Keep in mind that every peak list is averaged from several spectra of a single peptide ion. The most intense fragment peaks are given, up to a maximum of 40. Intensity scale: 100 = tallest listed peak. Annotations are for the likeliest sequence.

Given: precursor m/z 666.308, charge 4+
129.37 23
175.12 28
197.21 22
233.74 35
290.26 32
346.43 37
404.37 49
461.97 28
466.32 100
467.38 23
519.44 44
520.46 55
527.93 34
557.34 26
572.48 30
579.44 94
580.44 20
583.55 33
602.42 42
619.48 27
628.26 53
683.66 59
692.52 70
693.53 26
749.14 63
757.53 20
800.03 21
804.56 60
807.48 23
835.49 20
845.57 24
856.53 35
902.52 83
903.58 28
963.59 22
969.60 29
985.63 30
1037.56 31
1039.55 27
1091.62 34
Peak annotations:
175.12	y1 +R
602.42	y5
845.57	y7 +QD
902.52	y8 +G
1039.55	y9 +H
520.46	y9^2+
628.26	y11^2+ +TN[Deamidated]
466.32	b4
233.74	b4^2+
579.44	b5 +L
290.26	b5^2+
692.52	b6 +L
807.48	b7 +D
404.37	b7^2+
461.97	b8^2+ +D
1037.56	b9 +D
519.44	b9^2+
583.55	b10^2+ +Q
197.21	b2-17
619.48	y11-18^2+ or y16^3+
467.38	b4 isotope
580.44	b5 isotope
693.53	b6 isotope
903.58	y8 isotope
Best candidate: GRHDLLDDDQLETN[Deamidated]HGQDNALER (confidence 85%); or GRHDLLDDDQ[Deamidated]LETNHGQDNALER (confidence 10%)
The fragments leave the site open.
PTMs: deamidation on N14; Molecular formula: C107H168N36O44; Calculated monoisotopic mass: 2661.2015 Da; Order not fixed by the main ion series: G1-D4, L11-E12, T13-N14, Q17-D18, N19-E22

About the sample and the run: Material from Zea mays was analysed. How were the ions fragmented? By HCD. MS2 resolution: low (0.5 m/z tolerance).